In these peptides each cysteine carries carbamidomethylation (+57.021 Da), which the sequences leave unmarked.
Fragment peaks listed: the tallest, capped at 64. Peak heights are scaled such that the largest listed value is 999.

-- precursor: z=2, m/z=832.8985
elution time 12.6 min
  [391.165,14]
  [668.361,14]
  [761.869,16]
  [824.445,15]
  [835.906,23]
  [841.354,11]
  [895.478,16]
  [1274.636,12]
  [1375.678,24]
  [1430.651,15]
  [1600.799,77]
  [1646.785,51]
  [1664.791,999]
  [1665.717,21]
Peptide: AAM[Oxidation]TPSHEGVASYLSK - fairly confident, 90%
Modified residues: oxidation on M3; Formula: C71H113N19O25S; Mass error: -3.1 ppm; Cleavages seen: 5 of 15; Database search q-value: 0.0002; Protein: Alkyl hydroperoxide reductase/ Thiol specific antioxidant/ Mal allergen (Amuc_1321, B2UKM2); Residues: 192-207; Organism: Akkermansia muciniphila; Peptide ends: one end was not made by the enzyme
Peak identities: 391.165 -> b4+, 668.361 -> y6+, 761.869 -> y14++, 824.445 -> y8+, 841.354 -> b8+, 1274.636 -> y12+, 1375.678 -> y13+, 1664.791 -> prec+

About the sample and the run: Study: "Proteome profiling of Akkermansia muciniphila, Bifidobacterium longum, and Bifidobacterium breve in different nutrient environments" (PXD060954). Organism of origin: Akkermansia muciniphila ATCC BAA-835. The sample: strain: ATCC BAA-835; treatment: monoculture; medium: BHI base medium; material: cell pellet; time: 24 h. The peptides come from proteins digested with trypsin. Instrument of acquisition: timsTOF Pro.